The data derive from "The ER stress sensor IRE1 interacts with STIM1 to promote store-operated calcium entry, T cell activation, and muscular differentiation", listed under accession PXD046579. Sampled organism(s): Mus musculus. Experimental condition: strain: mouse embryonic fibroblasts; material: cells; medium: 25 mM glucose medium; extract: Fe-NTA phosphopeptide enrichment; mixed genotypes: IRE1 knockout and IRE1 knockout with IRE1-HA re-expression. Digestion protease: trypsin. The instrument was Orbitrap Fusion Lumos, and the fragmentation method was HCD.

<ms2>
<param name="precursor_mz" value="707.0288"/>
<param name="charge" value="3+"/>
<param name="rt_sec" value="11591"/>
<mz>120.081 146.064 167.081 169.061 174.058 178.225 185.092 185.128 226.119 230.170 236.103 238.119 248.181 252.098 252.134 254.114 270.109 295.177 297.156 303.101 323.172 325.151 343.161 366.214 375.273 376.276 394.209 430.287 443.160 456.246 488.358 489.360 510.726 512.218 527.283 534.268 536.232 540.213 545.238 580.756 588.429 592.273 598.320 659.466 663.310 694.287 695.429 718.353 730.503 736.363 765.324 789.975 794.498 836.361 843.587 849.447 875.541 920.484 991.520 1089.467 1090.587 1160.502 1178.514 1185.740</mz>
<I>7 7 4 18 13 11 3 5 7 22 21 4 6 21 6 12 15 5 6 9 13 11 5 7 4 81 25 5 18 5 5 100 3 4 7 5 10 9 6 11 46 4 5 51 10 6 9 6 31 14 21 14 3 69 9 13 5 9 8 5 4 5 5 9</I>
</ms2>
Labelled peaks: 489.360 y(2) | 376.276 y(1) | 836.361 b(9)-H3PO4 | 659.466 y(4) | 588.429 y(3) | 730.503 y(5) | 394.209 int. PPGAA | 230.170 cleaved tag | 765.324 b(8)-H3PO4 | 443.160 b(4)-H3PO4 | 789.975 y(15)++ | 323.172 int. PPGA | 174.058 b(1) | 540.213 b(5)-H3PO4 | 1185.740 y(10) | 843.587 y(6) | 303.101 b(2) | 226.119 int. PGA | 527.283 int. PSSALA | 146.064 a(1) | 297.156 int. PGAA | 694.287 b(7)-H3PO4 | 252.134 int. PPG | 1178.514 b(13)-H3PO4 | 343.161 int. APSS | 456.246 int. PSSAL | 185.128 int. AL | 167.081 int. PS-H2O | 185.092 int. PS
Interpretation: [Acetyl]-MEGT[Phospho]PPGAAPSSALAAVLK[TMT6plex] (0.99)
PTMs: acetylation on the N-terminus, phosphorylation on T4 and a TMT 6/10/11-plex tag on K19
Precursor mass error: +0.5 ppm
From protein: Deoxyhypusine synthase (Dhps, Q3TXU5)
Residues: 1-19
Species: Mus musculus
Order not fixed by the main ion series: G3-T4, P5-A9, P10-A13